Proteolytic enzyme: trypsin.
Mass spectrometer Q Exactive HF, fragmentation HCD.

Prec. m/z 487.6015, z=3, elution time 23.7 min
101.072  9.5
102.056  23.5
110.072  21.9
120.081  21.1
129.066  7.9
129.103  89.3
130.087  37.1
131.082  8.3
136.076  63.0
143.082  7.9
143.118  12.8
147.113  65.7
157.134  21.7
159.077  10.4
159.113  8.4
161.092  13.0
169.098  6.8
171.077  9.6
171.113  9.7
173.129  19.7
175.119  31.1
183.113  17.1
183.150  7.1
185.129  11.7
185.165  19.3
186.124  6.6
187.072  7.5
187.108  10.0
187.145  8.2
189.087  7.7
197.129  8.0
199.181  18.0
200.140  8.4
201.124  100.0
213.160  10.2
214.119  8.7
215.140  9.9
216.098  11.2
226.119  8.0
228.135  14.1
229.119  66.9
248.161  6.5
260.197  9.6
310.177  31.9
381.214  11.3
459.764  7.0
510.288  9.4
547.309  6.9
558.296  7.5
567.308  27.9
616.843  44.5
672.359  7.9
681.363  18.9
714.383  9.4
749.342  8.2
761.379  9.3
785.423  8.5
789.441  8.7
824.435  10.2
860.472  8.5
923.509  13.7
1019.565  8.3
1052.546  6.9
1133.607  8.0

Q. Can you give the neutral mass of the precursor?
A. By the relation M = (m/z − 1.00728) × 3, M is 1459.783 Da.

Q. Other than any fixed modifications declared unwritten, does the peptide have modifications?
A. No, there is none to report.

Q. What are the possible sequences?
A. VEVNTGRPQVAYK [confident, 99%]

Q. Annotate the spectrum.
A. [(201.124, "a2"), (129.103, "y1-H2O"), (229.119, "b2"), (147.113, "y1"), (136.076, "immonium Y"), (616.843, "y11^2+"), (130.087, "y1-NH3"), (310.177, "y2"), (567.308, "y10^2+"), (102.056, "immonium E"), (681.363, "y12^2+"), (228.135, "internal-QV"), (143.118, "internal-VA-CO"), (381.214, "y3"), (216.098, "internal-NT"), (159.077, "internal-TG"), (171.113, "internal-VA"), (101.072, "immonium Q"), (510.288, "y9^2+"), (214.119, "internal-VN"), (200.140, "internal-QV-CO"), (131.082, "internal-TG-CO"), (1019.565, "y9"), (226.119, "internal-PQ"), (1133.607, "y10"), (672.359, "y12-H2O^2+"), (459.764, "y8^2+"), (186.124, "internal-VN-CO")]

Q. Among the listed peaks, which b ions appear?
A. b2.

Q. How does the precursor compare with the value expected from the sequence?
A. From the calculated m/z, 487.6001, an error of +3.0 ppm follows.

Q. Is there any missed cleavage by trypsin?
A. None present.